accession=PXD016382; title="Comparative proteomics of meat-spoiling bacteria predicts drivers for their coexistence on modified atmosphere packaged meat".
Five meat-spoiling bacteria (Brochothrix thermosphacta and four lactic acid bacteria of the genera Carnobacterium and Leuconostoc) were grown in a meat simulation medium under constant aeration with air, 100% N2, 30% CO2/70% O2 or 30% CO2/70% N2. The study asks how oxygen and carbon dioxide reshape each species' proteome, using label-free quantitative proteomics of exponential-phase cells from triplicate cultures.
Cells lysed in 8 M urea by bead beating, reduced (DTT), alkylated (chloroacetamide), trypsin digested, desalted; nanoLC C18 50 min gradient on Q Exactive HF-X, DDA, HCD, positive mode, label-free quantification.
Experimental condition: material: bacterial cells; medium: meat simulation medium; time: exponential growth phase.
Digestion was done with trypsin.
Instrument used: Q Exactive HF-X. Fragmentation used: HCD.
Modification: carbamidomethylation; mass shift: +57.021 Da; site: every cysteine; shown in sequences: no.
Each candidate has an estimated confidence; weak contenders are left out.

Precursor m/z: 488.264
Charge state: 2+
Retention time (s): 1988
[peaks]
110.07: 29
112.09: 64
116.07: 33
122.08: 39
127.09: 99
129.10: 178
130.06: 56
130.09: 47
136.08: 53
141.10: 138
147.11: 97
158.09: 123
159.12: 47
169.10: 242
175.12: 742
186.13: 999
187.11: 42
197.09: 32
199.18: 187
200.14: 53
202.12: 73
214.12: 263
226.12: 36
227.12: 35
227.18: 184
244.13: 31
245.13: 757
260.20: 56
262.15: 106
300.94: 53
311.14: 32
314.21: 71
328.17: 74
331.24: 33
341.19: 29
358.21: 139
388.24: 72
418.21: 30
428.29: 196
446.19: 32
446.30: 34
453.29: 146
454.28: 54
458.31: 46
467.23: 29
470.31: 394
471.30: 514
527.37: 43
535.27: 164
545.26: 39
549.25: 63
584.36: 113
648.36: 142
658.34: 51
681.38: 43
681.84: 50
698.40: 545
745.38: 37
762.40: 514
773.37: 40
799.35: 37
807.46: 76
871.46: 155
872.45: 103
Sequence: NVNIM(+15.99)NVR
Estimated confidence: near certain
Modifications: oxidation on M5; Theoretical neutral mass: 974.4967 Da; Backbone bonds with an ion: 5 of 7; Order not shown by the fragments: N1-V2, N6-V7
Assigned peaks:
R-NH3 immonium: 112.09
y1-NH3+: 158.09
y1+: 175.12
a2+: 186.13
b2-NH3+: 197.09
b2+: 214.12
b3-NH3+: 311.14
b3+: 328.17
y3+: 388.24
y4+: 535.27
y5-CH4SO+: 584.36
y5+: 648.36
y6-CH4SO+: 698.40
y6-NH3+: 745.38
y6+: 762.40
Likely interfering peptide: HIDTAQSYMNER (3+), giving y3+ 418.21, b4+ 467.23, y4+ 549.25, y6+ 799.35